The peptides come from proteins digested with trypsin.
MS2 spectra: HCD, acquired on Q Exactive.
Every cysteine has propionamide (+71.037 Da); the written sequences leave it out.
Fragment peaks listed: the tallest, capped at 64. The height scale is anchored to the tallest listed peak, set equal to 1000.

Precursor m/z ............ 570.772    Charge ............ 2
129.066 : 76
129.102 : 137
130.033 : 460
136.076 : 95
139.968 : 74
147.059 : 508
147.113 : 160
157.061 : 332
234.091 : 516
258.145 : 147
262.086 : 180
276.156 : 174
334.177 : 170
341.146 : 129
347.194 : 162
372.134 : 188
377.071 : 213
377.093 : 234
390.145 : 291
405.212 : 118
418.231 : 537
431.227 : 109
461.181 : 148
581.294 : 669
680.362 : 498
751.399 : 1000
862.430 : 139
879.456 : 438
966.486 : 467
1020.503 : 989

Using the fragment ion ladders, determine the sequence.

The precursor's neutral mass is 1139.529 Da, given m/z 570.772 and charge 2+.

y series, C-terminal residue first, counted from water plus a proton (19.018):
y1 147.113: +128.095 = K
y2 276.156: +129.043 = E
y3 347.194: +71.038 = A
y4 418.231: +71.037 = A
y5 581.294: +163.063 = Y
y6 680.362: +99.068 = V
y7 751.399: +71.037 = A
y8 879.456: +128.057 = Q
y9 966.486: +87.030 = S
Whole peptide (MH+) minus the last y ion: 174.05 = C(+71.04)

b ladder (N-terminus first), start = proton (1.007):
b2 262.086: +261.079 = a gap, perhaps C(+71.04) + S, or M(+15.99) + N
b3 390.145: +128.059 = Q
b4 461.181: +71.036 = A

Answer: the peptide is CSQAVYAAEK, with calculated mass 1139.528 Da.

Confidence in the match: confident
Fragment ions:
751.399  y7
581.294  y5
418.231  y4
234.091  a2
147.059  a1
680.362  y6
966.486  y9
879.456  y8
390.145  b3
372.134  b3-H2O
262.086  b2
276.156  y2
334.177  AVY internal
347.194  y3
147.113  y1
461.181  b4
258.145  y2-H2O
862.430  y8-NH3
129.102  y1-H2O
405.212  AVYA internal
431.227  y8-H2O++
136.076  immonium Y